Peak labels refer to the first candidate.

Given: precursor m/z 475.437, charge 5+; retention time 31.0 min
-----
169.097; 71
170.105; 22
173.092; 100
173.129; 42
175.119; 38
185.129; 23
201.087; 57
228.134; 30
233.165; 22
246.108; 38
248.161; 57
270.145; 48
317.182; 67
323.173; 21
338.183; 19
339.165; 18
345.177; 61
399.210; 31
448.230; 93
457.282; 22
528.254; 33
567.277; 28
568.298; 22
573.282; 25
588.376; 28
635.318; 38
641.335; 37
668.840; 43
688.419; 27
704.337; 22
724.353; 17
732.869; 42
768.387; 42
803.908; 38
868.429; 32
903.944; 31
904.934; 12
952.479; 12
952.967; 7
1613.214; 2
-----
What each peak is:
175.119	y1
399.210	y3
528.254	y4
641.335	y5
668.840	y11++
732.869	y12++
768.387	y13++
803.908	y14++
868.429	y15++
903.944	y16++
952.479	y17++
635.318	y17+++
201.087	b2
567.277	b6
724.353	y12-NH3++
173.092	a2
270.145	a3
169.097	int PA
338.183	int HSL
Best candidate: AEPATPAEAAQSDRHSLLEHSR
Probability: 99%
Modifications: none
Monoisotopic mass: 2372.1469 Da
Share of listed intensity explained: 53%
Cleavages seen: 12 of 21
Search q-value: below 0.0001
Protein: Myb-binding protein 1A (Mybbp1a, Q7TPV4)
Residues: 10-31
Measured neutral mass: 2372.149 Da
Residues the ladder does not order: A1-E2, P3-T5, S12-L17, H20-S21

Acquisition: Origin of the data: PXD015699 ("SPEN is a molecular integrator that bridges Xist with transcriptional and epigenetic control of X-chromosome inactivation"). The sample was obtained from Mus musculus. Recorded for this sample: material: nuclear extract; extract: GFP-trap immunoprecipitate. The protease used was trypsin. Acquired on Q Exactive HF-X with HCD.